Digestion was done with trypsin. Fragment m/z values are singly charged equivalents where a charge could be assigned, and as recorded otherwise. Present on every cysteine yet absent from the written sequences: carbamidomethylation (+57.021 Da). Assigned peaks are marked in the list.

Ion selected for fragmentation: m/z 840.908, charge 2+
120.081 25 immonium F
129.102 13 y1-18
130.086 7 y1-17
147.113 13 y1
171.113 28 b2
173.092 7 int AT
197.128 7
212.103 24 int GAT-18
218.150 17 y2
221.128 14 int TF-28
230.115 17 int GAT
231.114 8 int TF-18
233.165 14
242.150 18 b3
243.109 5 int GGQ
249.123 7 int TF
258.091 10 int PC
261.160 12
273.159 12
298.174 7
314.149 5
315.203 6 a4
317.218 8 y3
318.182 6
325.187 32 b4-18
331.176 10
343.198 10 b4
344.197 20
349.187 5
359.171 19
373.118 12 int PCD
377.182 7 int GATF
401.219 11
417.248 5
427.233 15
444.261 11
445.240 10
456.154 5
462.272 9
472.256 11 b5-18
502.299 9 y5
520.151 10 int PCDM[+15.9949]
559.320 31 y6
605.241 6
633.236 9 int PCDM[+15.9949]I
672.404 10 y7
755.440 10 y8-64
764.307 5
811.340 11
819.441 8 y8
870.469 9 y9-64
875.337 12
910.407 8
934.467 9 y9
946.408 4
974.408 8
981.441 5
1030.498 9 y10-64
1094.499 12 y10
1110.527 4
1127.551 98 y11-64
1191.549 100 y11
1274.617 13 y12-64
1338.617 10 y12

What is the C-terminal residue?
K (lysine).

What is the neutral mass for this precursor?
Take the m/z, subtract 1.00728, multiply what remains by 2, and you get 1679.801 Da.

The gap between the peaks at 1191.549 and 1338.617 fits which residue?
The spacing of 147.068 matches phenylalanine (F), whose residue mass is 147.068.

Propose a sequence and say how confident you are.
#1 LGATFPCDM[+15.9949]IGGQVAK [99%]